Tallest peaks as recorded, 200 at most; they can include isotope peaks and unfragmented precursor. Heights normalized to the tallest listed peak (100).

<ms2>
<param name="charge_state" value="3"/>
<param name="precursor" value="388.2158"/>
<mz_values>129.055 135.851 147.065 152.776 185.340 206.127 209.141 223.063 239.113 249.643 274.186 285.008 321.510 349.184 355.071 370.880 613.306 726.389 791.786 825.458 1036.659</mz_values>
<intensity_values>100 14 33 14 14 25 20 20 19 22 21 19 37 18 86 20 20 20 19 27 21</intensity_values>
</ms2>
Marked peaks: 274.186 is y2; 206.127 is y3^2+; 249.643 is y4^2+; 613.306 is y5; 726.389 is y6; 825.458 is y7; 321.510 is y8^3+
Ranking: {"VTHVIDSHVR": "99%"}
Modified residues: none | Theoretical neutral mass: 1161.6255 Da | Intensity explained: 29% | Source protein: Ankyrin repeat and LEM domain-containing protein 2-like (LOC113499885, A0A7E5W6Y9) | Species: Trichoplusia ni | Residues the ladder does not order: V1-T2, V9-R10

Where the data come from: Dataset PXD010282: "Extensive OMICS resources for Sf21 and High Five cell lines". Species listed for the study: Spodoptera frugiperda and Trichoplusia ni. For digestion, trypsin was used. These are deconvoluted peaks, so an ion of higher charge, the precursor included, can appear at its 1+ m/z.